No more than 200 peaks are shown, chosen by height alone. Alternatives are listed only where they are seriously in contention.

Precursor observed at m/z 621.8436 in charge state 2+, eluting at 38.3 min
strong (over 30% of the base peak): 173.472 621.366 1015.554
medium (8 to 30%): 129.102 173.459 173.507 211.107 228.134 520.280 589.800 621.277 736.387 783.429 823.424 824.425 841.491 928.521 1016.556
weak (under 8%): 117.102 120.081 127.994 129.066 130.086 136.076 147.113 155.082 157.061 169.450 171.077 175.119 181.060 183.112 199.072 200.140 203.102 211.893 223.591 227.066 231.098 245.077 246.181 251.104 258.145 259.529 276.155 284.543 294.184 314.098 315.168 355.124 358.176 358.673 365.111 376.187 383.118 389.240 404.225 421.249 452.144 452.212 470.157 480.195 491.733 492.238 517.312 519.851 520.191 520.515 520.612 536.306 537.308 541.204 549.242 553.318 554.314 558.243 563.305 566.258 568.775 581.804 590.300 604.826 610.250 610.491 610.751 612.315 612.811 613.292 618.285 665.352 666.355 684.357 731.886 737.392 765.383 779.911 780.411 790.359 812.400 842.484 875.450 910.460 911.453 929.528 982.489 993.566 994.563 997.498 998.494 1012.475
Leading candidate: VQSSPNLLATGR
Estimated confidence: 99%
Precursor error: -0.1 ppm; Intensity explained: 22%; Bond coverage: 7 of 11; Neutral mass: 1241.673 Da
Ion assignments:
m/z 175.119: y1
m/z 200.140: a2
m/z 211.107: b2-NH3
m/z 228.134: b2
m/z 315.168: b3
m/z 404.225: y4
m/z 421.249: y8^2
m/z 517.312: y5
m/z 563.305: y11-H2O^2
m/z 613.292: b6
m/z 841.491: y8
m/z 928.521: y9
m/z 929.528: y9 M+1
m/z 1015.554: y10
m/z 1016.556: y10 M+1

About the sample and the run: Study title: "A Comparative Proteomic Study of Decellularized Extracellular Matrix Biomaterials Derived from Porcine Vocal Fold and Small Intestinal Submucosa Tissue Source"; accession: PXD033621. The analysed material came from Sus scrofa. Sample details: material: vocal fold; treatment: decellularized. Proteolysis: trypsin. Mass spectrometer used: Orbitrap Fusion.